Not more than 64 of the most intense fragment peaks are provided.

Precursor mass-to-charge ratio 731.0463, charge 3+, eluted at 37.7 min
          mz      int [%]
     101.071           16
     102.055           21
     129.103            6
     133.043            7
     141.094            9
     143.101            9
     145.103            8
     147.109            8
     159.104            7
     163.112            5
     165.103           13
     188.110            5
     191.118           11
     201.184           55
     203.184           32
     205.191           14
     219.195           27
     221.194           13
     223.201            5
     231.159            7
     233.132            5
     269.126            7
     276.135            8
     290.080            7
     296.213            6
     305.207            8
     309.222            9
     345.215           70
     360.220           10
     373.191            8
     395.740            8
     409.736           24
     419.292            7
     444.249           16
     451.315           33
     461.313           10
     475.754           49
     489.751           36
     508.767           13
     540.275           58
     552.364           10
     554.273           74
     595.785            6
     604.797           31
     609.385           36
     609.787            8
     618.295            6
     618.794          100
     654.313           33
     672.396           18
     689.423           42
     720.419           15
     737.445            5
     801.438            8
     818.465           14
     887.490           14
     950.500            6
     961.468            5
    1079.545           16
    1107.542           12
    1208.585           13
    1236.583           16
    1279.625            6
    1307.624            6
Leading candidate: (+304.21)-RLDEC(+57.02)EEAFQGTK(+304.21)
Reliability: 99%
Alternatives: -
Share of listed intensity explained: 59% | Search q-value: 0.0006 | Neutral mass: 2190.117 Da | Order not shown by the fragments: L2-D3
Labelled peaks: y1+ = 451.315 | y2+ = 552.364 | y3+ = 609.385 | y4+ = 737.445 | b1+ = 461.313 | b1++ = 231.159 | b3+ = 689.423 | b3++ = 345.215 | b4+ = 818.465 | b4++ = 409.736 | b5++ = 489.751 | b6+ = 1107.542 | b6++ = 554.273 | b7+ = 1236.583 | b7++ = 618.794 | b8+ = 1307.624 | b8++ = 654.313 | y4-NH3+ = 720.419 | y4-H2O++ = 360.220 | b3-NH3+ = 672.396 | b4-NH3+ = 801.438 | b5-NH3+ = 961.468 | b7-H2O++ = 609.787 | a6+ = 1079.545 | a7+ = 1208.585 | a8+ = 1279.625 | FQ internal = 276.135 | EC(+57.02) internal = 290.080 | imm Q = 101.071 | imm E = 102.055 | imm C(cam) = 133.043 | whole tag = 305.207

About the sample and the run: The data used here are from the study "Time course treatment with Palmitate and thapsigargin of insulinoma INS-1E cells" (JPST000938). Biological source: Rattus rattus. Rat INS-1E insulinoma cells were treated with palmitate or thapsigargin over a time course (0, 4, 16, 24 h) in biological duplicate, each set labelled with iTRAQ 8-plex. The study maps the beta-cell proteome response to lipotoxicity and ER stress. Proteolytic enzyme: trypsin. Data were collected with HCD fragmentation on LTQ Orbitrap Velos.